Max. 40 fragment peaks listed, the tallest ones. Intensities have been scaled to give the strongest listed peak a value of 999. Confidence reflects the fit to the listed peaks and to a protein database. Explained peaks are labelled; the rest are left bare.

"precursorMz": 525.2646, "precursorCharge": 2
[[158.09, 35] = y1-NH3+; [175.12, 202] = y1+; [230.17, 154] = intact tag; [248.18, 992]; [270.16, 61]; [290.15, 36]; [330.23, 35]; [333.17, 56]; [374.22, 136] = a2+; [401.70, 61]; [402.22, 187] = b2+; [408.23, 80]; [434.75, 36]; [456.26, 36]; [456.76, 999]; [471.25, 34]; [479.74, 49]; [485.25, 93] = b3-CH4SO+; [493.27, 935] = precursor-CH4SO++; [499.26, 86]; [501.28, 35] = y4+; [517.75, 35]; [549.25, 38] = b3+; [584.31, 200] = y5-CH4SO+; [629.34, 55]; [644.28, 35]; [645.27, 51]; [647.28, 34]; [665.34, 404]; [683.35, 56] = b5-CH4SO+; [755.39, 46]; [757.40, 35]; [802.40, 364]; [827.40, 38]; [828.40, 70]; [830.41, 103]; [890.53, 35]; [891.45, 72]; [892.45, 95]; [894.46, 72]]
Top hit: (tmt)-GDM(ox)PTQR, probable
Formula: C39[13C]4H73N12[15N]O15S
Monoisotopic mass: 1048.5174 Da
Precursor mass error: -2.7 ppm
Matched intensity: 34%
Bond coverage: 3 of 6
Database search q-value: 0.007
Protein match: IP12282p (CG13657, Q9VBT4)
Position in protein: 341-347
Species: Drosophila melanogaster
Order not fixed by the main ion series: G1-D2, P4-Q6

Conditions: Sample: Drosophila melanogaster. Conditions of this sample: run type: fraction series; strain: w1118; material: thorax (skeletal muscle), male; mixed conditions: age 1 week and 8 weeks; fraction: 1. The protease here was trypsin. Fragmentation was carried out by HCD, with Orbitrap Fusion as the instrument.